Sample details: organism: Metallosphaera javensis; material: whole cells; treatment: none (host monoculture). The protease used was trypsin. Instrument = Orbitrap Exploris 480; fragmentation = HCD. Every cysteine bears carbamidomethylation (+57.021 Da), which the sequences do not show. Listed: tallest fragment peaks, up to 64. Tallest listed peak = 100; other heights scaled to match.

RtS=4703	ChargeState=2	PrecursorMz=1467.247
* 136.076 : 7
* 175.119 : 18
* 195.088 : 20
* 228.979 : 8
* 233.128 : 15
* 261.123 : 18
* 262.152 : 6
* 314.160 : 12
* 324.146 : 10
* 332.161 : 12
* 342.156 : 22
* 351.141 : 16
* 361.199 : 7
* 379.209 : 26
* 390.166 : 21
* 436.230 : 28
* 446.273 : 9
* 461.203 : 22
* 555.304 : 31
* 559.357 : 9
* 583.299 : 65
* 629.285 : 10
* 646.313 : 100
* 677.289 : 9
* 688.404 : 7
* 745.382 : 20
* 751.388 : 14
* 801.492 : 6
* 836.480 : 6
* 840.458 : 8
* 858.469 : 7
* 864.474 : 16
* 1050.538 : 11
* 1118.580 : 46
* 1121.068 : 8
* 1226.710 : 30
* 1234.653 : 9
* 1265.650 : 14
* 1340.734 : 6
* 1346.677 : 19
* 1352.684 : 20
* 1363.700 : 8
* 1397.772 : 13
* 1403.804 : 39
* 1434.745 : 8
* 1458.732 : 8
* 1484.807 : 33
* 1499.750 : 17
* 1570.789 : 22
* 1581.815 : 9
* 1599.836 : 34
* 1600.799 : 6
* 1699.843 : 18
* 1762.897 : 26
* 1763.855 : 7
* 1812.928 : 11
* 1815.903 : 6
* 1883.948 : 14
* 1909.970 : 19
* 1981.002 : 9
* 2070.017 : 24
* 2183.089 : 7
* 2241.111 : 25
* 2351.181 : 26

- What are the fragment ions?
  175.119 (y1); 646.313 (y5); 745.382 (y6); 858.469 (y7); 1118.580 (y9); 1265.650 (y10); 1352.684 (y11); 1499.750 (y12); 1570.789 (y13); 1699.843 (y14); 1812.928 (y15); 1883.948 (y16); 2070.017 (y18); 2183.089 (y19); 2351.181 (y21); 1346.677 (y24^2); 379.209 (b3); 436.230 (b4); 583.299 (b5); 751.388 (b7); 864.474 (b8); 1050.538 (b10); 1234.653 (b12); 1363.700 (b13); 1434.745 (b14); 1581.815 (b15); 1815.903 (b17); 629.285 (y5-NH3); 361.199 (b3-H2O); 555.304 (a5); 836.480 (a8); 1458.732 (prec-NH3^2); 195.088 (int HG); 233.128 (int PY-CO); 261.123 (int PY); 332.161 (int SFP); 342.156 (int HGF); 136.076 (imm(Y))

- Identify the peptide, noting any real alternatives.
  LQHGFPALGEALEAFSFPYLVPGWMR 0.99

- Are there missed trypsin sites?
  Missed cleavages: none.

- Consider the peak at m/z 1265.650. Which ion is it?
  You are looking at y10 at m/z 1265.650, which corresponds to the last 10 residues (FPYLVPGWMR), charge 1+.